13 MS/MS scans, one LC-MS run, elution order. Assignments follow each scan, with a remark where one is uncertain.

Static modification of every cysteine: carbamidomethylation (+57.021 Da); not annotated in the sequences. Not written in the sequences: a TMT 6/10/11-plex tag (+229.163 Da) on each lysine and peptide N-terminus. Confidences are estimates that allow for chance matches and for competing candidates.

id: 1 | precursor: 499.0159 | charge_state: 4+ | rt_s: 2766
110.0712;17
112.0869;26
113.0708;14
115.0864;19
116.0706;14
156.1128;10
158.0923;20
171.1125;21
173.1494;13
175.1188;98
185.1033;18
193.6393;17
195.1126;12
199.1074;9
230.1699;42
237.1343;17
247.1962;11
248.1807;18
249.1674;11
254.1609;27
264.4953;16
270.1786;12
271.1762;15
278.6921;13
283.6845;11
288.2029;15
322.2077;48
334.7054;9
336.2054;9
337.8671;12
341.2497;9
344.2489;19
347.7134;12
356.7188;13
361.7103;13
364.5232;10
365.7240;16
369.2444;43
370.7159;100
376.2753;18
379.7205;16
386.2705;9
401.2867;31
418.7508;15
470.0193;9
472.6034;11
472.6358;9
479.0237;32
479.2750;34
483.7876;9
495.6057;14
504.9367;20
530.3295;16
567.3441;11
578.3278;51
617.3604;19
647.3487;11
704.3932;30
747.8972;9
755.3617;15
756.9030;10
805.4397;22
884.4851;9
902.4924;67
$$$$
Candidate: RPTSS[+79.9663]PRPTSSELLR, confident
Observed mass: 1992.034 Da
Peak annotations:
  175.1188 y_1
  288.2029 y_2
  401.2867 y_3
  530.3295 y_4
  617.3604 y_5
  704.3932 y_6
  805.4397 y_7
  902.4924 y_8
  578.3278 y_10^2
  386.2705 b_1
  193.6393 b_1^2
  336.2054 b_4^2
  364.5232 b_7^3
  158.0923 y_1-NH3
  271.1762 y_2-NH3
  884.4851 y_8-H2O
  567.3441 b_3-NH3
  283.6845 b_3-H2O^2
  370.7159 b_5-H3PO4^2
  747.8972 b_12-H3PO4^2
  171.1125 internal PT-CO
  199.1074 internal PT
  254.1609 internal PR
  112.0869 imm. R-NH3
  230.1699 whole tag

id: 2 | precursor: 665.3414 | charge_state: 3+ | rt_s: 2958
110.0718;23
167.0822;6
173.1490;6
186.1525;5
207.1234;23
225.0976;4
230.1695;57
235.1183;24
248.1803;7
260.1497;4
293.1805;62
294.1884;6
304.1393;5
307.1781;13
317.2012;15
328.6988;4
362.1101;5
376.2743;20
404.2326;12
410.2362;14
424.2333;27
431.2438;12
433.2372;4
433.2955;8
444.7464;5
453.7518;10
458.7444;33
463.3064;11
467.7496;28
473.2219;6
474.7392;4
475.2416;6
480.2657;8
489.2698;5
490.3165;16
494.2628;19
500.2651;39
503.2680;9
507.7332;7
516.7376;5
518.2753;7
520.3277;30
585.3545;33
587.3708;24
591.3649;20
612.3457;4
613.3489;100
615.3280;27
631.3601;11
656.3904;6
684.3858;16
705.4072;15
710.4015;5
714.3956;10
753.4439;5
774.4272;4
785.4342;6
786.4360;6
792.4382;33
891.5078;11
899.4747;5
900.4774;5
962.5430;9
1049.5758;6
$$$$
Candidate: SNS[+79.9663]LPHSAVSNAGSK, confident
Observed mass: 1993.002 Da
Peak annotations:
  376.2743 y_1
  463.3064 y_2
  520.3277 y_3
  591.3649 y_4
  705.4072 y_5
  792.4382 y_6
  891.5078 y_7
  962.5430 y_8
  1049.5758 y_9
  317.2012 b_1
  431.2438 b_2
  473.2219 b_6^2
  516.7376 b_7^2
  774.4272 y_6-H2O
  500.2651 b_3-H3PO4
  613.3489 b_4-H3PO4
  710.4015 b_5-H3PO4
  424.2333 b_6-H3PO4^2
  467.7496 b_7-H3PO4^2
  507.7332 b_7-H2O^2
  503.2680 b_8-H3PO4^2
  207.1234 internal PH-CO
  225.0976 internal HS
  235.1183 internal PH
  110.0718 imm. H
  230.1695 whole tag

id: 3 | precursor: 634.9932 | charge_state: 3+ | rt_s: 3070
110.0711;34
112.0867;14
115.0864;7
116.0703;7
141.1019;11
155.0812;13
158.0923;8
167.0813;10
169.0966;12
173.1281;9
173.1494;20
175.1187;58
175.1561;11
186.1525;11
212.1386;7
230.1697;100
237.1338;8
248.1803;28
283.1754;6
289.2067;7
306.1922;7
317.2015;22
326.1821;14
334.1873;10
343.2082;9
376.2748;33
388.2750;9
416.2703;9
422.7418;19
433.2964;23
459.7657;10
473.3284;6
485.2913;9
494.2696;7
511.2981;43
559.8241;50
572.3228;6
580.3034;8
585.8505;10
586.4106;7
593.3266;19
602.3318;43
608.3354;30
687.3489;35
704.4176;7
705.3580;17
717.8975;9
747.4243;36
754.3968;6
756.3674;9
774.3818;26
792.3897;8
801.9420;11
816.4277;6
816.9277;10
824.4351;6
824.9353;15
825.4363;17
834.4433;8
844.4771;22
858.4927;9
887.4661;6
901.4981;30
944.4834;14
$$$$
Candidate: SVSSDS[+79.9663]LGPPRPAPAR, tentative; alternatively SVS[+79.9663]SDSLGPPRPAPAR, doubtful; alternatively SVSS[+79.9663]DSLGPPRPAPAR, doubtful
Too few site-determining ions to place the modification firmly.
Observed mass: 1901.958 Da
Peak annotations for the first candidate:
  175.1187 y_1
  343.2082 y_3
  511.2981 y_5
  459.7657 y_9^2
  317.2015 b_1
  416.2703 b_2
  705.3580 b_5
  158.0923 y_1-NH3
  326.1821 y_3-NH3
  494.2696 y_5-NH3
  747.4243 y_7-NH3
  844.4771 y_8-NH3
  422.7418 y_8-NH3^2
  901.4981 y_9-NH3
  608.3354 y_12-H3PO4^2
  485.2913 b_3-H2O
  572.3228 b_4-H2O
  687.3489 b_5-H2O
  774.3818 b_6-H3PO4
  887.4661 b_7-H3PO4
  944.4834 b_8-H3PO4
  289.2067 a_1
  388.2750 a_2
  602.3318 p-H3PO4^3
  141.1019 internal PA-CO
  155.0812 internal GP
  169.0966 internal PA
  112.0867 imm. R-NH3
  230.1697 whole tag

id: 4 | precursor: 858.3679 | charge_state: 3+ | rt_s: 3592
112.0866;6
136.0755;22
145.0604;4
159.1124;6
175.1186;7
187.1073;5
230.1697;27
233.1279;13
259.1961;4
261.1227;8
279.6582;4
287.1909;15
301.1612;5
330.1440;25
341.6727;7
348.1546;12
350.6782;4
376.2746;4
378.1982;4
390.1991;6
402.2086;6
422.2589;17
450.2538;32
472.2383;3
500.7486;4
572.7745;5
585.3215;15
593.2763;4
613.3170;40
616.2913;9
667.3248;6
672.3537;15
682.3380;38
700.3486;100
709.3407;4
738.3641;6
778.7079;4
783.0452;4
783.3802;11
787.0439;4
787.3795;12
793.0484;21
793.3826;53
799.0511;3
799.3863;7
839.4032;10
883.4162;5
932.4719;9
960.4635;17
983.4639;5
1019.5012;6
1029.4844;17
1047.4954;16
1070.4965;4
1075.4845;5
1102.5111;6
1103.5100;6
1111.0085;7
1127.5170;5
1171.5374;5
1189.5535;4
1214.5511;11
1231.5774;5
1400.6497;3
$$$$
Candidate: GYYSPYSVSGSGSTAGS[+79.9663]RTGS[+79.9663]R, doubtful; alternatively GYYSPYSVS[+79.9663]GSGSTAGSRTGS[+79.9663]R, doubtful; alternatively GYYSPYSVSGSGS[+79.9663]TAGSRTGS[+79.9663]R, doubtful; alternatively GYYSPYSVSGS[+79.9663]GSTAGSRTGS[+79.9663]R, doubtful
Too few site-determining ions to place the modification firmly.
Observed mass: 2572.082 Da
Peak annotations for the first candidate:
  175.1186 y_1
  287.1909 b_1
  450.2538 b_2
  613.3170 b_3
  700.3486 b_4
  960.4635 b_6
  1047.4954 b_7
  301.1612 y_3-H3PO4
  402.2086 y_4-H3PO4
  279.6582 y_5-H3PO4^2
  682.3380 b_4-H2O
  1029.4844 b_7-H2O
  259.1961 a_1
  422.2589 a_2
  585.3215 a_3
  672.3537 a_4
  932.4719 a_6
  1019.5012 a_7
  145.0604 internal SG
  159.1124 internal SV-CO
  187.1073 internal SV
  233.1279 internal PY-CO
  261.1227 internal PY
  330.1440 internal YSP-H2O
  348.1546 internal YSP
  112.0866 imm. R-NH3
  136.0755 imm. Y
  230.1697 whole tag

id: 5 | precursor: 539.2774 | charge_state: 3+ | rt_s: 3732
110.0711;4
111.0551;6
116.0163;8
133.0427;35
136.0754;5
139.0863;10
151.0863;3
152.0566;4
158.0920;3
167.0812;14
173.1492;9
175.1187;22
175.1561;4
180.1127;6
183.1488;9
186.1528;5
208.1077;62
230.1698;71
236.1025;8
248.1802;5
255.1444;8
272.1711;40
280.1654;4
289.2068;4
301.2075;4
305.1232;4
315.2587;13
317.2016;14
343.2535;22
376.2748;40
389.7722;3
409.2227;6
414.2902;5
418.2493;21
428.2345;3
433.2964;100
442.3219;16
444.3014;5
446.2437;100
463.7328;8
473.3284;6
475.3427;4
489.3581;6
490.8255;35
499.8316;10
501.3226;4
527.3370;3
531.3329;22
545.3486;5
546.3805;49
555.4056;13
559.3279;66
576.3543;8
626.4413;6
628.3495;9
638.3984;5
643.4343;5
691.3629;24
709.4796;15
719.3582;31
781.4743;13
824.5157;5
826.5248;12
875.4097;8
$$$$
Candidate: SELCSS[+79.9663]PLGK, leaning; alternatively SELCS[+79.9663]SPLGK, doubtful
Too few site-determining ions to place the modification firmly.
Observed mass: 1614.810 Da
Peak annotations for the first candidate:
  376.2748 y_1
  433.2964 y_2
  546.3805 y_3
  643.4343 y_4
  317.2016 b_1
  446.2437 b_2
  559.3279 b_3
  719.3582 b_4
  428.2345 b_2-H2O
  875.4097 b_6-H3PO4
  289.2068 a_1
  418.2493 a_2
  531.3329 a_3
  691.3629 a_4
  133.0427 imm. C(cam)
  230.1698 whole tag

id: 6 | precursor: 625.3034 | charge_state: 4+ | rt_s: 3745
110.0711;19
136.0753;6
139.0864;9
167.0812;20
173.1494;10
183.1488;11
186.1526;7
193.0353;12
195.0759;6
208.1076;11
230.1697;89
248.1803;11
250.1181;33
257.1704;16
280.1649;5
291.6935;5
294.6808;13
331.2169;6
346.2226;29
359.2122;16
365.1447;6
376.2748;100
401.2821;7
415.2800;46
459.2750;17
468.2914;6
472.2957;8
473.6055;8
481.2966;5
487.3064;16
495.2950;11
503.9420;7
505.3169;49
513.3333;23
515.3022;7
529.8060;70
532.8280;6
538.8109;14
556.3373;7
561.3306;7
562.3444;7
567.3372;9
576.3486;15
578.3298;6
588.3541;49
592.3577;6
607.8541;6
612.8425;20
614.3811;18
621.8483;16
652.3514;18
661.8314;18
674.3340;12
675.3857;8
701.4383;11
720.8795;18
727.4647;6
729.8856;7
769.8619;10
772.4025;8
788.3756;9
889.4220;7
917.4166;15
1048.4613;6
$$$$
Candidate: EIKCS[+79.9663]PSES[+79.9663]PLM[+15.9949]EK, leaning; alternatively EIKCS[+79.9663]PS[+79.9663]ESPLM[+15.9949]EK, doubtful
Too few site-determining ions to place the modification firmly.
Observed mass: 2497.184 Da
Peak annotations for the first candidate:
  376.2748 y_1
  505.3169 y_2
  652.3514 y_3
  359.2122 b_1
  472.2957 b_2
  415.2800 b_3^2
  495.2950 b_4^2
  487.3064 y_2-H2O
  588.3541 y_3-CH4SO
  701.4383 y_4-CH4SO
  529.8060 b_5-H3PO4^2
  578.3298 b_6-H3PO4^2
  621.8483 b_7-H3PO4^2
  661.8314 b_7-H2O^2
  769.8619 b_9-H3PO4^2
  331.2169 a_1
  230.1697 whole tag

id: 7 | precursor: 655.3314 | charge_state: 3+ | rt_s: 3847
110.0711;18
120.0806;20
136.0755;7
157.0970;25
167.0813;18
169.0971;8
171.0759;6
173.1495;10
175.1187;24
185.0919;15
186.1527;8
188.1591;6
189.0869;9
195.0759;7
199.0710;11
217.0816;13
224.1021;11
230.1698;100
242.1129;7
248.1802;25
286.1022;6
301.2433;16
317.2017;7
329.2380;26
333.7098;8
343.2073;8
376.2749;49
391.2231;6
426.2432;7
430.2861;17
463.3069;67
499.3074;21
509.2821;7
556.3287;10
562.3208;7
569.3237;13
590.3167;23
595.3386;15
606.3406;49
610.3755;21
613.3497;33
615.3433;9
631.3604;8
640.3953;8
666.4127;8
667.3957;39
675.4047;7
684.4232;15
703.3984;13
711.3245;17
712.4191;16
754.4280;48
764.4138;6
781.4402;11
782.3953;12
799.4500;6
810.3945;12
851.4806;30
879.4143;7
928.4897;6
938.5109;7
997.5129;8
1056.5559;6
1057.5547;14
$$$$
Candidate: VTS[+79.9663]GGVSESPSGFSK, confident
Observed mass: 1962.972 Da
Peak annotations:
  376.2749 y_1
  463.3069 y_2
  610.3755 y_3
  667.3957 y_4
  754.4280 y_5
  851.4806 y_6
  426.2432 y_6^2
  938.5109 y_7
  329.2380 b_1
  430.2861 b_2
  711.3245 b_5
  810.3945 b_6
  499.3074 b_3-H3PO4
  556.3287 b_4-H3PO4
  613.3497 b_5-H3PO4
  712.4191 b_6-H3PO4
  799.4500 b_7-H3PO4
  879.4143 b_7-H2O
  928.4897 b_8-H3PO4
  301.2433 a_1
  782.3953 a_6
  157.0970 internal GV
  167.0813 internal SP-H2O
  185.0919 internal SP
  189.0869 internal SE-CO
  199.0710 internal SE-H2O
  217.0816 internal SE
  224.1021 internal PSG-H2O
  242.1129 internal PSG
  120.0806 imm. F
  230.1698 whole tag

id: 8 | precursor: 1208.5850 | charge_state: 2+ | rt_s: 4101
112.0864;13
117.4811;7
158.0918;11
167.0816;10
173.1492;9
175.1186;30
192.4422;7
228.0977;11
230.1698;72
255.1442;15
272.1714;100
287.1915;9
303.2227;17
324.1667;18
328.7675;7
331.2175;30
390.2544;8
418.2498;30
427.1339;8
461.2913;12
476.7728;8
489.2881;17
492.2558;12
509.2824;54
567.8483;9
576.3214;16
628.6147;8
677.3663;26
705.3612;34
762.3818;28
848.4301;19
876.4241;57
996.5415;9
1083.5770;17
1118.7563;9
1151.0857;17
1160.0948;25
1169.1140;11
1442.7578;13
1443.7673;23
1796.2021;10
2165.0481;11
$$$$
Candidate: TSASEGNPYVSSTLSVPAS[+79.9663]PR, fairly confident
Observed mass: 2415.155 Da
Peak annotations:
  175.1186 y_1
  272.1714 y_2
  331.2175 b_1
  418.2498 b_2
  489.2881 b_3
  576.3214 b_4
  705.3612 b_5
  762.3818 b_6
  876.4241 b_7
  158.0918 y_1-NH3
  255.1442 y_2-NH3
  509.2824 y_5-H3PO4
  996.5415 y_10-H3PO4
  1083.5770 y_11-H3PO4
  1442.7578 y_14-H3PO4
  303.2227 a_1
  390.2544 a_2
  461.2913 a_3
  677.3663 a_5
  848.4301 a_7
  112.0864 imm. R-NH3
  230.1698 whole tag

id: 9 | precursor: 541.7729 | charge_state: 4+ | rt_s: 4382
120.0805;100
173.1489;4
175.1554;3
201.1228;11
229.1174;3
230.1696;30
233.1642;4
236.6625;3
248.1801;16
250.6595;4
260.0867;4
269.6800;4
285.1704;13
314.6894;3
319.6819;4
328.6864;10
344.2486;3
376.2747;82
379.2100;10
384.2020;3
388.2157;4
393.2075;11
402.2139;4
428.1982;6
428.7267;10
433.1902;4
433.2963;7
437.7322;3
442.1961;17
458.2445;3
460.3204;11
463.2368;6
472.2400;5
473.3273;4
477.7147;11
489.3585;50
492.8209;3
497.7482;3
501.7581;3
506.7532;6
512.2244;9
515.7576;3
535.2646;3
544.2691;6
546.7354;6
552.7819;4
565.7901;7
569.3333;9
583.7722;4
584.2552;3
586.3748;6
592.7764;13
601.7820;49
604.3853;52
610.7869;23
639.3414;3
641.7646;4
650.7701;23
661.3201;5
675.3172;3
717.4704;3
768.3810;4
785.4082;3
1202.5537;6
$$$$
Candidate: RNS[+79.9663]SEASSGDFLDLK, fairly confident
Observed mass: 2163.062 Da
Peak annotations:
  376.2747 y_1
  489.3585 y_2
  604.3853 y_3
  717.4704 y_4
  250.6595 b_2^2
  442.1961 b_5^2
  477.7147 b_6^2
  650.7701 b_10^2
  586.3748 y_3-H2O
  569.3333 b_3-H3PO4
  285.1704 b_3-H3PO4^2
  328.6864 b_4-H3PO4^2
  785.4082 b_5-H3PO4
  393.2075 b_5-H3PO4^2
  433.1902 b_5-H2O^2
  428.7267 b_6-H3PO4^2
  472.2400 b_7-H3PO4^2
  512.2244 b_7-H2O^2
  515.7576 b_8-H3PO4^2
  544.2691 b_9-H3PO4^2
  584.2552 b_9-H2O^2
  1202.5537 b_10-H3PO4
  601.7820 b_10-H3PO4^2
  641.7646 b_10-H2O^2
  675.3172 b_11-H3PO4^2
  201.1228 internal LD-CO
  229.1174 internal LD
  260.0867 internal SGD
  120.0805 imm. F
  230.1696 whole tag

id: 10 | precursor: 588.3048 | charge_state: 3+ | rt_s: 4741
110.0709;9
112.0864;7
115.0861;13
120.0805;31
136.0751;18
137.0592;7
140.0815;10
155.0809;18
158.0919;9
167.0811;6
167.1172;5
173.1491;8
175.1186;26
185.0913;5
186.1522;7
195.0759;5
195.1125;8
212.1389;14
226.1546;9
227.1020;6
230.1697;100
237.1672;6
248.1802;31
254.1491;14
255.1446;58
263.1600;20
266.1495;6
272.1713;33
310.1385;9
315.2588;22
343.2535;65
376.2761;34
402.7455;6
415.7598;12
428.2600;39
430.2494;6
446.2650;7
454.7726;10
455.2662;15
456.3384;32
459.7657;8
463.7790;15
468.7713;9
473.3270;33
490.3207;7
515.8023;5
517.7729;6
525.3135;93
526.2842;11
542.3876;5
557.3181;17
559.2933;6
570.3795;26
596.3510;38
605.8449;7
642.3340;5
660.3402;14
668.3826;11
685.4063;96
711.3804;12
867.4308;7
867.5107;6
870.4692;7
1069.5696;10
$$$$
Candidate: ILNDLS[+79.9663]SDAPGVPR, leaning; alternatively ILNDLSS[+79.9663]DAPGVPR, doubtful
Too few site-determining ions to place the modification firmly.
Observed mass: 1761.893 Da
Peak annotations for the first candidate:
  175.1186 y_1
  272.1713 y_2
  428.2600 y_4
  525.3135 y_5
  263.1600 y_5^2
  596.3510 y_6
  711.3804 y_7
  343.2535 b_1
  456.3384 b_2
  570.3795 b_3
  685.4063 b_4
  158.0919 y_1-NH3
  255.1446 y_2-NH3
  867.4308 y_9-H3PO4
  668.3826 b_4-NH3
  867.5107 b_6-H3PO4
  1069.5696 b_8-H3PO4
  315.2588 a_1
  542.3876 a_3
  155.0809 internal PG
  254.1491 internal PGV
  112.0864 imm. R-NH3
  230.1697 whole tag

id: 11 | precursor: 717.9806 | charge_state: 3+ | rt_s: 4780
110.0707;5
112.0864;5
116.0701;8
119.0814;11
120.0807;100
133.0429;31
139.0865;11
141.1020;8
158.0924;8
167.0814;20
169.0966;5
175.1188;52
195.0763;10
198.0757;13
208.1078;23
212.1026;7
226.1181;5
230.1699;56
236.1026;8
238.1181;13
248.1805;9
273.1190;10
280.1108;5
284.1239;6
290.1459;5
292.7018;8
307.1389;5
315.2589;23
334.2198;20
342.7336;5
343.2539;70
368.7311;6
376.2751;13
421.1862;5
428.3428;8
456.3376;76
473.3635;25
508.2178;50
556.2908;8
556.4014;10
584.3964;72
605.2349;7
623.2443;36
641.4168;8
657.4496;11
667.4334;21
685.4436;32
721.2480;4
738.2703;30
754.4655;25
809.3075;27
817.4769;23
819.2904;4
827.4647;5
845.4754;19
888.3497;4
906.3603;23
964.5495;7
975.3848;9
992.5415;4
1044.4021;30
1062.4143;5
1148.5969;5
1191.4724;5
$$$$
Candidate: LLQTCFSS[+79.9663]PADDSMDR, fairly confident; alternatively LLQTCFS[+79.9663]SPADDSMDR, doubtful
Too few site-determining ions to place the modification firmly.
Observed mass: 2150.920 Da
Peak annotations for the first candidate:
  175.1188 y_1
  290.1459 y_2
  421.1862 y_3
  508.2178 y_4
  623.2443 y_5
  738.2703 y_6
  809.3075 y_7
  906.3603 y_8
  343.2539 b_1
  456.3376 b_2
  584.3964 b_3
  685.4436 b_4
  845.4754 b_5
  992.5415 b_6
  158.0924 y_1-NH3
  273.1190 y_2-NH3
  605.2349 y_5-H2O
  721.2480 y_6-NH3
  888.3497 y_8-H2O
  975.3848 y_9-H3PO4
  1062.4143 y_10-H3PO4
  667.4334 b_4-H2O
  827.4647 b_5-H2O
  1148.5969 b_8-H3PO4
  315.2589 a_1
  428.3428 a_2
  556.4014 a_3
  657.4496 a_4
  817.4769 a_5
  964.5495 a_6
  141.1020 internal PA-CO
  169.0966 internal PA
  284.1239 internal PAD
  112.0864 imm. R-NH3
  120.0807 imm. F
  133.0429 imm. C(cam)
  230.1699 whole tag

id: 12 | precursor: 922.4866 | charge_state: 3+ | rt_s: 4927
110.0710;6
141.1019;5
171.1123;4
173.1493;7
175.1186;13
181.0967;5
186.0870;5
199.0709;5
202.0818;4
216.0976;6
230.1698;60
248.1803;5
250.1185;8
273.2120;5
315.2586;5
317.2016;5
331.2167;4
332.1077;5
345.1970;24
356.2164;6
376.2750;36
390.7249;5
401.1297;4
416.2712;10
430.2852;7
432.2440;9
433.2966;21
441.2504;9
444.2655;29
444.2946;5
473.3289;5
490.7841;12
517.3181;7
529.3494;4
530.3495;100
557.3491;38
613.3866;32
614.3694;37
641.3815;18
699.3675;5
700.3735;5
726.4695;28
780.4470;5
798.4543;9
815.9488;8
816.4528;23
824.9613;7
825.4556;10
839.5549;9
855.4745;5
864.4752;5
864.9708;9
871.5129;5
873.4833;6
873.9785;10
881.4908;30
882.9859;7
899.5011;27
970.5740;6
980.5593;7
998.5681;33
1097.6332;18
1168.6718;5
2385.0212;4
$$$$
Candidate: DVLGPSTVVANSDESQLLT[+79.9663]PGK, confident
Observed mass: 2764.438 Da
Peak annotations:
  376.2750 y_1
  433.2966 y_2
  530.3495 y_3
  345.1970 b_1
  444.2655 b_2
  557.3491 b_3
  614.3694 b_4
  798.4543 b_6
  899.5011 b_7
  998.5681 b_8
  1097.6332 b_9
  1168.6718 b_10
  613.3866 y_4-H3PO4
  726.4695 y_5-H3PO4
  839.5549 y_6-H3PO4
  780.4470 b_6-H2O
  881.4908 b_7-H2O
  980.5593 b_8-H2O
  317.2016 a_1
  416.2712 a_2
  529.3494 a_3
  871.5129 a_7
  970.5740 a_8
  171.1123 internal LG
  186.0870 internal AN
  202.0818 internal NS
  216.0976 internal SQ
  332.1077 internal SDE
  230.1698 whole tag

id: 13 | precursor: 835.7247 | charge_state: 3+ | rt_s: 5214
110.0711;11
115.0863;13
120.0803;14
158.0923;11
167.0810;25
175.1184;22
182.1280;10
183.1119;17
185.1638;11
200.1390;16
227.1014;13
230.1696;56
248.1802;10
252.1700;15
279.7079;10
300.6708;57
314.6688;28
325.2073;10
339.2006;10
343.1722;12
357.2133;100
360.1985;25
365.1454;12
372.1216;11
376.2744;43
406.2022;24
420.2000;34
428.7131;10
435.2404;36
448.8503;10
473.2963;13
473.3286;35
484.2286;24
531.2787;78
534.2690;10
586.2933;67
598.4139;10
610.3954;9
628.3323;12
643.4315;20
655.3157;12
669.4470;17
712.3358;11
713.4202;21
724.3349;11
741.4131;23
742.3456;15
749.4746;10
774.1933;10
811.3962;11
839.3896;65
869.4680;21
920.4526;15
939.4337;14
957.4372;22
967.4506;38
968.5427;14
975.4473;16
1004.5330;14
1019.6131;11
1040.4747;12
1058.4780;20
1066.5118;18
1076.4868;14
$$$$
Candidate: TMS[+79.9663]PIQVLAVTGSASS[+79.9663]PEQGR, fairly confident
Observed mass: 2504.152 Da
Peak annotations:
  175.1184 y_1
  360.1985 y_3
  586.2933 y_5
  839.3896 b_5
  967.4506 b_6
  1066.5118 b_7
  158.0923 y_1-NH3
  343.1722 y_3-NH3
  655.3157 y_6-H3PO4
  742.3456 y_7-H3PO4
  957.4372 y_10-H3PO4
  1058.4780 y_11-H3PO4
  531.2787 b_3-H3PO4
  628.3323 b_4-H3PO4
  741.4131 b_5-H3PO4
  869.4680 b_6-H3PO4
  968.5427 b_7-H3PO4
  811.3962 a_5
  339.2006 internal PIQ
  230.1696 whole tag

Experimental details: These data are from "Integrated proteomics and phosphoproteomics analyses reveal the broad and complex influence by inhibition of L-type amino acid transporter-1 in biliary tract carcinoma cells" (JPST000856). This sample is of Homo sapiens origin. Sample details: strain: HuCCT1; material: biliary tract cancer cells; extract: IMAC phosphopeptide enrichment. The protease used was trypsin. Acquired on Q Exactive.